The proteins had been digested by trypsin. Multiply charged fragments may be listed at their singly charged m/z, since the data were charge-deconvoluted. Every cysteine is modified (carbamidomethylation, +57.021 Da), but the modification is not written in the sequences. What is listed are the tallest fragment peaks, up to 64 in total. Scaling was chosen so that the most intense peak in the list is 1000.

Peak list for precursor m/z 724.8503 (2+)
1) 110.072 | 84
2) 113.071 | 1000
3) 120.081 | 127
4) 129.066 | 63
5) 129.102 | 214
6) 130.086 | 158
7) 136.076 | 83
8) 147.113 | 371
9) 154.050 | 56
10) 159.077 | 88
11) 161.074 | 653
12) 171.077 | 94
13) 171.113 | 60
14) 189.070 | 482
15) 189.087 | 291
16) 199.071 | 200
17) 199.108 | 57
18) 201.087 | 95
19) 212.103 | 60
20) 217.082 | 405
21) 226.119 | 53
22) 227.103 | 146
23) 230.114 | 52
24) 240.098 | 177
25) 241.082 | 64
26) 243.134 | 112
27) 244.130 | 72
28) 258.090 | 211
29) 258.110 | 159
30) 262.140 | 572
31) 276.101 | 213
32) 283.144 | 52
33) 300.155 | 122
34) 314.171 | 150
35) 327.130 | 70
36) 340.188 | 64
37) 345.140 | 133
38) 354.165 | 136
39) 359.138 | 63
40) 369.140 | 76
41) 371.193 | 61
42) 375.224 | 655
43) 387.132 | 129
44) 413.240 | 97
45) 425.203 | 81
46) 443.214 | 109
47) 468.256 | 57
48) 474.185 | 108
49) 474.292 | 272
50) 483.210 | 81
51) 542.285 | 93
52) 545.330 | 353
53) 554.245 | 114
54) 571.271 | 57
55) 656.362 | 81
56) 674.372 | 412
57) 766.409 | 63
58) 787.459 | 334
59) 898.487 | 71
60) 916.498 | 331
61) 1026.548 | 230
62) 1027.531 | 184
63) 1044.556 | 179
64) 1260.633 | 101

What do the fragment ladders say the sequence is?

Precursor m/z 724.8503, charge 2+, neutral mass 1447.686 Da.

The y-ion series, read from the C-terminus, with a start of 19.018 (water plus a proton):
y1 147.113: +128.095 = K
y2 262.140: +115.027 = D
y3 375.224: +113.084 = L/I
y4 474.292: +99.068 = V
y5 545.330: +71.038 = A
y6 674.372: +129.042 = E
y7 787.459: +113.087 = L/I
y8 916.498: +129.039 = E
y9 1044.556: +128.058 = Q
y11 1260.633: +216.077 = tentatively D + T, or E + S, order unknown
The whole peptide (MH+) lies 188.06 above the last y ion, matching tentatively G + M, or S + T, order unknown

b ladder, read from the N-terminal end, beginning with a proton (1.007):
b2 189.070: +188.063 = tentatively G + M, or S + T, order unknown
b3 276.101: +87.031 = S

The complement of y 1044.556 lies 129.04 from b 276.101: E

Putting the steps together: [188.063 Da]SEQELEAVLDK. This is not a full sequence. Mass does not tell L from I, so L stands for either.

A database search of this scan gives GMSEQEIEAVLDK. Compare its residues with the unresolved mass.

188.063 = GM (calculated 188.062)
Peptide mass: 1447.686 Da (calculated).

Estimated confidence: 99%
Peak assignments: 129.102 -> y1-H2O | 130.086 -> y1-NH3 | 147.113 -> y1 | 161.074 -> a2 | 171.113 -> AV internal | 189.070 -> b2 | 189.087 -> SE-CO internal | 199.071 -> SE-H2O internal | 201.087 -> EA internal | 217.082 -> SE internal | 230.114 -> EQ-CO internal | 240.098 -> EQ-H2O internal | 243.134 -> EI internal | 244.130 -> y2-H2O | 258.090 -> b3-H2O | 258.110 -> EQ internal | 262.140 -> y2 | 276.101 -> b3 | 300.155 -> EAV internal | 314.171 -> IEA internal | 327.130 -> SEQ-H2O internal | 345.140 -> SEQ internal | 371.193 -> QEI internal | 375.224 -> y3 | 387.132 -> b4-H2O | 413.240 -> IEAV internal | 443.214 -> EIEA internal | 474.185 -> SEQE internal | 474.292 -> y4 | 545.330 -> y5 | 656.362 -> y6-H2O | 674.372 -> y6 | 787.459 -> y7 | 898.487 -> y8-H2O | 916.498 -> y8 | 1026.548 -> y9-H2O | 1027.531 -> y9-NH3 | 1044.556 -> y9 | 1260.633 -> y11